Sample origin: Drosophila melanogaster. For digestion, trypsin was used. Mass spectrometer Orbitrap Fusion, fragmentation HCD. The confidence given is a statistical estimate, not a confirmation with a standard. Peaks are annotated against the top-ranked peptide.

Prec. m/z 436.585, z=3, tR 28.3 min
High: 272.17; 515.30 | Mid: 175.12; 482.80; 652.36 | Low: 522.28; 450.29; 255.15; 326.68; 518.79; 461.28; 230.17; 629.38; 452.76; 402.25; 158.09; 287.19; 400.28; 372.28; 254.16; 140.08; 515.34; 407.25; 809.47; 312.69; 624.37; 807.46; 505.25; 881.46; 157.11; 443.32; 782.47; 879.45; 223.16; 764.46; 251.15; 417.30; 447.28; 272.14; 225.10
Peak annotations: 175.12 y1; 272.17 y2; 287.19 b1; 400.28 b2; 515.30 b3; 652.36 b4; 326.68 b4^2+; 461.28 b6^2+; 518.79 b7^2+; 157.11 y1-H2O; 158.09 y1-NH3; 254.16 y2-H2O; 255.15 y2-NH3; 452.76 b6-NH3^2+; 372.28 a2; 624.37 a4; 223.16 int(HI-CO); 251.15 int(HI); 272.14 int(RD); 407.25 int(HIR); 522.28 int(DHIR); 230.17 whole tag
Candidate: [TMT6plex]-GIDHIRDPR (very high)
Modifications: a TMT 6/10/11-plex tag on the N-terminus
Molecular formula: C53[13C]4H95N18[15N]O16
Calculated monoisotopic mass: 1306.7309 Da
Backbone bonds with an ion: 7 of 8
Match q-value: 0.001
Protein match: Malic enzyme (Men-b, E1JIZ4)
Residues the ladder does not order: I5-R6